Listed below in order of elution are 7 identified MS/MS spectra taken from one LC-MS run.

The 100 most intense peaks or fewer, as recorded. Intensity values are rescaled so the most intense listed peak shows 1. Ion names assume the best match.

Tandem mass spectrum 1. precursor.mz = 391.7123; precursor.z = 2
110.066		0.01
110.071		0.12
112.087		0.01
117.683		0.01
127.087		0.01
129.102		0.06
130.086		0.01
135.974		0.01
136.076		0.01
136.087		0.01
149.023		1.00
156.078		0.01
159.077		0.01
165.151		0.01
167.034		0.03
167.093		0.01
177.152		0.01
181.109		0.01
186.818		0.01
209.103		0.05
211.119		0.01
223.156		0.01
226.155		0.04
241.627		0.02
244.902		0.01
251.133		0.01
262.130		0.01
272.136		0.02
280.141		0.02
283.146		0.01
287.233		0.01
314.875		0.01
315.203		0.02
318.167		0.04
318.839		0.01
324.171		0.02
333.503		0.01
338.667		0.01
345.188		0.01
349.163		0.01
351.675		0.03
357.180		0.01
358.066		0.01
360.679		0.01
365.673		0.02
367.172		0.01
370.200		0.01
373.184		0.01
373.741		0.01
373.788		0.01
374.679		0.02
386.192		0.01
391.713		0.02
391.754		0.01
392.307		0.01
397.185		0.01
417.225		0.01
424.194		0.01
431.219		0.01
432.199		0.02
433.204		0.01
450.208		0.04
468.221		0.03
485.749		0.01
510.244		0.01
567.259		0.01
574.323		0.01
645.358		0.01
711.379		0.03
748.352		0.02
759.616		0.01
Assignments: 110.071 [imm H], 209.103 [b2], 450.208 [b5-H2O], 468.221 [b5], 315.203 [y3], 391.713 [parent^2], 280.141 [b3], 645.358 [y7], 181.109 [a2], 262.130 [b3-H2O], 574.323 [y6], 349.163 [b4-H2O], 367.172 [b4]
Candidates: {"HAASTPKA": "very strong"}
PTMs: none
Protein: Talin-1 (TLN1, Q9Y490)

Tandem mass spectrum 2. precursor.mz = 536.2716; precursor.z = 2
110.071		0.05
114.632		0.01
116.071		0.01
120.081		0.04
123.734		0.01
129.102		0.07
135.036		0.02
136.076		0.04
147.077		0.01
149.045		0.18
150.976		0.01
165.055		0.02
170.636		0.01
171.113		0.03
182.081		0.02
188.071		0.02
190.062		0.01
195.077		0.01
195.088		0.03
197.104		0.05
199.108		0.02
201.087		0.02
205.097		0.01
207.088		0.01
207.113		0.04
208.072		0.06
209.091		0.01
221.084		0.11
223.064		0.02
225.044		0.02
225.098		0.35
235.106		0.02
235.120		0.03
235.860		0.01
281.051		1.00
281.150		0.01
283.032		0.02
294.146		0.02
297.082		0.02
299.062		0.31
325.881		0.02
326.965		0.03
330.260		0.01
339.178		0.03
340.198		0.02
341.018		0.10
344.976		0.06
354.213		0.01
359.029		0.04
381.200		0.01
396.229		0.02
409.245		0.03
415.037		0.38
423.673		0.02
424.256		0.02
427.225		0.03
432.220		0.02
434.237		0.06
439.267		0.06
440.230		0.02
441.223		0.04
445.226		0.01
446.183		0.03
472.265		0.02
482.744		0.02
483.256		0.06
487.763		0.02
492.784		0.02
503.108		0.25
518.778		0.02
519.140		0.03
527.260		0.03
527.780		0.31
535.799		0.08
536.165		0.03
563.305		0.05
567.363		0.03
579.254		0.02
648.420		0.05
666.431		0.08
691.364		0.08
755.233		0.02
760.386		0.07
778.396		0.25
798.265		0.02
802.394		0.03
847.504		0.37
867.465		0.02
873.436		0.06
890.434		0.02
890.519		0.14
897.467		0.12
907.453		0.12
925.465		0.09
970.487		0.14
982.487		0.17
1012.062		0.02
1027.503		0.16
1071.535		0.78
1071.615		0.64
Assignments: 1071.535 [parent], 778.396 [b7], 982.487 [b9], 970.487 [y9], 897.467 [a8], 907.453 [b8-H2O], 925.465 [b8], 691.364 [b6], 760.386 [b7-H2O], 873.436 [y8], 563.305 [b5], 110.071 [imm H], 120.081 [imm F], 527.260 [parent-H2O^2], 802.394 [y7], 171.113 [a2], 482.744 [b9-H2O^2], 294.146 [y3], 199.108 [b2], 147.077 [y2]
Candidates: {"TPARHQSFGA": "very strong"}
PTMs: none
Protein: Rho guanine nucleotide exchange factor 16 (ARHGEF16, Q5VV41)

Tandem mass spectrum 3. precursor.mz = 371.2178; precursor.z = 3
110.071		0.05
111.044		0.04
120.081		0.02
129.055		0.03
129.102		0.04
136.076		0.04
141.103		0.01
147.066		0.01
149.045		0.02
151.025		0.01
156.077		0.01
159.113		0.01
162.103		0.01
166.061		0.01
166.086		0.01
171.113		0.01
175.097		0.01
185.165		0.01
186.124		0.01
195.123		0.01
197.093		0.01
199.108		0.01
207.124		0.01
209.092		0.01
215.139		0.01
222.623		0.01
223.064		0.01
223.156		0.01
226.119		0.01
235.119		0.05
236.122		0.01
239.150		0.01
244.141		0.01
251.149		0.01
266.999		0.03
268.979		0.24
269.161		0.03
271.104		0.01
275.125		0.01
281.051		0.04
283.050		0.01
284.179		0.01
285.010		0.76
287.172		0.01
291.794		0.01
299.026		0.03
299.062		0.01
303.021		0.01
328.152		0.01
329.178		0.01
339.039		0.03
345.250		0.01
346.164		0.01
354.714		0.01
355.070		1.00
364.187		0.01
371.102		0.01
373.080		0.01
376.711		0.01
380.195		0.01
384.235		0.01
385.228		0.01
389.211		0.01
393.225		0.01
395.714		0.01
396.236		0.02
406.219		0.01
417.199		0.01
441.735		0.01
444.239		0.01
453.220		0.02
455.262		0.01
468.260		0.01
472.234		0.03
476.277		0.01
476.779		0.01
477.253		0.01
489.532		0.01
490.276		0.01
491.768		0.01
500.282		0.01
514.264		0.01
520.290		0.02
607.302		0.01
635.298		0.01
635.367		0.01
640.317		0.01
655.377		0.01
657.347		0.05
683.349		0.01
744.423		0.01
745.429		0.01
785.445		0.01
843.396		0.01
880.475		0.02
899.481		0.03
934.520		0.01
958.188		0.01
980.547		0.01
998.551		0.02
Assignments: 110.071 [imm H], 657.347 [y5], 899.481 [y7], 998.551 [y8], 520.290 [y4], 120.081 [imm F], 785.445 [y6], 980.547 [y8-H2O], 185.165 [a2], 441.735 [y7-NH3^2], 329.178 [y5^2], 166.086 [y1], 640.317 [y5-NH3], 393.225 [y6^2], 364.187 [y3]
Candidates: {"LVNKHRPTF": "strong"}
PTMs: none
Protein: Cordon-bleu protein-like 1 (COBLL1, Q53SF7)

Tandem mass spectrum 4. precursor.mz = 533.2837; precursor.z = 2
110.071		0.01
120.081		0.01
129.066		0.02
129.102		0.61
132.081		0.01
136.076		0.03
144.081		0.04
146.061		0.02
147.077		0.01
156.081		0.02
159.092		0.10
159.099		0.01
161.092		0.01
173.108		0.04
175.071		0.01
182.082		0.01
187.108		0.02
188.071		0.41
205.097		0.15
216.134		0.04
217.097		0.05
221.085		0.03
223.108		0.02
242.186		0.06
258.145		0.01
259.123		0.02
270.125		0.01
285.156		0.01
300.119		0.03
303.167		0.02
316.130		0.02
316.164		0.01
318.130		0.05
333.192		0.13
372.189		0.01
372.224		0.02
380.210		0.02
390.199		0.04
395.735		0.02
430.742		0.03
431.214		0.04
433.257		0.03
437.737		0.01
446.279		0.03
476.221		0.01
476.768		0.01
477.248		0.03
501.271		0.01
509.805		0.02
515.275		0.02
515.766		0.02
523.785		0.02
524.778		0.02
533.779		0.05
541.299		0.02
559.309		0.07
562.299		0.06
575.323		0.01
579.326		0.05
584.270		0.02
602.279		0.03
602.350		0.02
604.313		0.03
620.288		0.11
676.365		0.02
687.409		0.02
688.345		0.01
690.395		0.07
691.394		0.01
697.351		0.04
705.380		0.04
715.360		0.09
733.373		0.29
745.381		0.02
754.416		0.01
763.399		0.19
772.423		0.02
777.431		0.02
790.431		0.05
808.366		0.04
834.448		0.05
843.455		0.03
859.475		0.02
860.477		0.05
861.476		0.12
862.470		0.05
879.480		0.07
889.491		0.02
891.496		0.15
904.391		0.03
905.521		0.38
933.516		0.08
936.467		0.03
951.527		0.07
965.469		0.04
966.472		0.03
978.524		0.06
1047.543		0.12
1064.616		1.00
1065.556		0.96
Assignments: 1065.556 [parent], 733.373 [b7], 763.399 [y6], 891.496 [y7], 205.097 [y1], 333.192 [y2], 861.476 [b8], 620.288 [b6], 159.092 [imm W], 715.360 [b7-H2O], 978.524 [y8], 318.130 [STE internal], 705.380 [a7], 431.214 [STEI internal], 390.199 [b4], 446.279 [y3], 602.279 [b6-H2O], 300.119 [STE-H2O internal], 843.455 [b8-H2O], 676.365 [y5], 303.167 [b3], 147.077 [a2], 175.071 [b2], 575.323 [y4], 316.164 [y2-NH3], 285.156 [b3-H2O], 372.189 [b4-H2O], 437.737 [y7-NH3^2]
Candidates: {"SSKSTEIKW": "very strong"}
PTMs: none
Protein: Protein SET (SET, Q01105)

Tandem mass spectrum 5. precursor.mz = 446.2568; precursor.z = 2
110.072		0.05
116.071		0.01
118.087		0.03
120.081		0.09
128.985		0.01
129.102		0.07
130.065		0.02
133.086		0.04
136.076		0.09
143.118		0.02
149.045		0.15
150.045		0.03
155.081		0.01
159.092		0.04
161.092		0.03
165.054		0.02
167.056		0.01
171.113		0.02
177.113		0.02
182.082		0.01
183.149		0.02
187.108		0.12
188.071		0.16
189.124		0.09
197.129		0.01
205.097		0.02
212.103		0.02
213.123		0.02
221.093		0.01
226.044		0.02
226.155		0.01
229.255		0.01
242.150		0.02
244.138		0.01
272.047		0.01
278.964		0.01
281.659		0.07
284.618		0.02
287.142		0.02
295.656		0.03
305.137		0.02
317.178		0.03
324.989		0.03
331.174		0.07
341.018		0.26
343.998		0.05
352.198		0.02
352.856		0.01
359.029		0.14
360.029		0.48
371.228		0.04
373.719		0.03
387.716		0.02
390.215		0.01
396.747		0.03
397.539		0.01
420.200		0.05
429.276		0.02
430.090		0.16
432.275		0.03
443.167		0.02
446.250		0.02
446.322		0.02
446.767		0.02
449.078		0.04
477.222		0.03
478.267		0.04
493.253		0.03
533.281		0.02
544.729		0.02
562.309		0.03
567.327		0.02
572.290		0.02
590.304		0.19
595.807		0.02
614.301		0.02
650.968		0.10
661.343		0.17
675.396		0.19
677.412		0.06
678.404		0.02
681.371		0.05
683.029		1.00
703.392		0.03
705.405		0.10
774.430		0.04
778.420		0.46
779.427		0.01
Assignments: 778.420 [y8], 675.396 [a7], 590.304 [b6], 189.124 [y2], 681.371 [y7], 110.072 [imm H], 774.430 [b8], 703.392 [b7], 295.656 [b6^2], 118.087 [y1], 562.309 [a6], 352.198 [b7^2], 183.149 [a2], 567.327 [y6], 387.716 [b8^2], 533.281 [b5], 572.290 [b6-H2O], 171.113 [y2-H2O], 287.142 [b6-NH3^2], 779.427 [y8 13C]
Candidates: {"LPNAHGLAV": "very strong"}
PTMs: none
Protein: Prolow-density lipoprotein receptor-related protein 1 (LRP1, Q07954)

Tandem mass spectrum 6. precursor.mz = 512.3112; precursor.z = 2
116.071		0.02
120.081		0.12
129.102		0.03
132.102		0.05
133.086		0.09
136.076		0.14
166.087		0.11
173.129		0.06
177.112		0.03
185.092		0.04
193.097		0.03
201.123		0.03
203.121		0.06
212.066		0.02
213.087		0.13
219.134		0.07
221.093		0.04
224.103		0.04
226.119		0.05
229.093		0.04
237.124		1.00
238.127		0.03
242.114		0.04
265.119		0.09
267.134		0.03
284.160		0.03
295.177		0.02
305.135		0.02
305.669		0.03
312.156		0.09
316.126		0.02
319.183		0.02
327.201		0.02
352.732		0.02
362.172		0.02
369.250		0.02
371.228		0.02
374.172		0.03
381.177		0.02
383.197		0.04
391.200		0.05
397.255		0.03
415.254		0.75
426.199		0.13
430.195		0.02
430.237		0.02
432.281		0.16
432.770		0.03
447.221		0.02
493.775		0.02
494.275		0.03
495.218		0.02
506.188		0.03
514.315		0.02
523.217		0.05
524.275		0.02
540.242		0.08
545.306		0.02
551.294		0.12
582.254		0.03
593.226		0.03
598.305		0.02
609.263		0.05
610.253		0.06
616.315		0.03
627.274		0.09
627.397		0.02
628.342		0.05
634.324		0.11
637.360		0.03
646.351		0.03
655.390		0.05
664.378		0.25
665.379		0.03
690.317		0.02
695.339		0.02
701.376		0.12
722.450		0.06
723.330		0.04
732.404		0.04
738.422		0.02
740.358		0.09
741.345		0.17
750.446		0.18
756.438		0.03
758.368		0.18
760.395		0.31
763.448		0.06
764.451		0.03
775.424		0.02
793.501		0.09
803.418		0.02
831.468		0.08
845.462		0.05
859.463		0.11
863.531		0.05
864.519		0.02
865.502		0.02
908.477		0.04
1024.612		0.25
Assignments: 750.446 [b6], 793.501 [y7], 722.450 [a6], 203.121 [a2], 863.531 [b7], 397.255 [y7^2], 637.360 [b5], 319.183 [b5^2], 524.275 [b4], 369.250 [y4-H2O]
Candidates: {"MVHRLLLAA": "strong"}
PTMs: none
Protein: DNA-directed RNA polymerase II subunit RPB2 (POLR2B, P30876)
Another precursor seems to contribute: RSLSTTNVF (2+), giving 166.087 [y1], 545.306 [b5], 646.351 [b6], 760.395 [b7], 859.463 [b8]

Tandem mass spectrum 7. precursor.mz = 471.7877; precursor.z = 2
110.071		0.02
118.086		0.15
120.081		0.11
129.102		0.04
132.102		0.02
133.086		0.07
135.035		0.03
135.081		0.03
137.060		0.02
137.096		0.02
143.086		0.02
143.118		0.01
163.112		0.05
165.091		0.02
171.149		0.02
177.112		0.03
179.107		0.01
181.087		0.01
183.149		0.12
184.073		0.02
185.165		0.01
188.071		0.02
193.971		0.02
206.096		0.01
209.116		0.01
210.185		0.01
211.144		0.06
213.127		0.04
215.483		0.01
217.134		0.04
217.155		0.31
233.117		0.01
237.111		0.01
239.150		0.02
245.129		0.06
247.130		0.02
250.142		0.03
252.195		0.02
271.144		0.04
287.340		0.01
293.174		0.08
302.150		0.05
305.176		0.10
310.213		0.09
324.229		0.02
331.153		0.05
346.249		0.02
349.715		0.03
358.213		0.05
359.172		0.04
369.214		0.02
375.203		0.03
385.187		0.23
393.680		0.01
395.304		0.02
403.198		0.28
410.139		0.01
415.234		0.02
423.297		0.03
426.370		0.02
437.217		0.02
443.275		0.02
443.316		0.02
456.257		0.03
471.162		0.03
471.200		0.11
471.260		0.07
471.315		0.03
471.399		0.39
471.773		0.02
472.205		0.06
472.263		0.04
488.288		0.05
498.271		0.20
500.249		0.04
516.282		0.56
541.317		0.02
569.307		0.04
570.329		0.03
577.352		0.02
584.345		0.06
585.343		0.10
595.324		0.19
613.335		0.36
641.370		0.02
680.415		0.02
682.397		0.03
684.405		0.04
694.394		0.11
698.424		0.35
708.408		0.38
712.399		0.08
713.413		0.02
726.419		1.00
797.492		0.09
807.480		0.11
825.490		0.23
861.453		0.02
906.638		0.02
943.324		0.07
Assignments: 726.419 [b7], 516.282 [b5], 708.408 [b7-H2O], 613.335 [b6], 698.424 [a7], 217.155 [y2], 403.198 [PFGT internal], 825.490 [b8], 498.271 [b5-H2O], 595.324 [b6-H2O], 118.086 [y1], 183.149 [a2], 807.480 [b8-H2O], 120.081 [imm F], 585.343 [a6], 310.213 [PIV internal], 797.492 [a8], 211.144 [b2], 245.129 [PF internal], 488.288 [a5], 302.150 [PFG internal], 358.213 [b3], 217.134 [PF-CO internal], 500.249 [PFGTP internal], 415.234 [b4], 369.214 [GTPI internal]
Candidates: {"IPFGTPIVV": "strong"}
PTMs: none
Protein: Sideroflexin-5 (SFXN5, Q8TD22)

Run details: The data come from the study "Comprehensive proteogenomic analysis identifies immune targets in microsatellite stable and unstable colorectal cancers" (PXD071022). Sample origin: Homo sapiens. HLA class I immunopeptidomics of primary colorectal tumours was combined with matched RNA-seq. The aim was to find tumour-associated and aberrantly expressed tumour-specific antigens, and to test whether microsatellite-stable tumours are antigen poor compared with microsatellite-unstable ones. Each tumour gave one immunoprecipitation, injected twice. Recorded for this sample: material: primary tumor tissue (colon); clinical group: colorectal adenocarcinoma; extract: HLA class I peptides (W6/32 immunoprecipitation). Measurement was carried out with no protease digestion. Mass spectrometer: Orbitrap Ascend.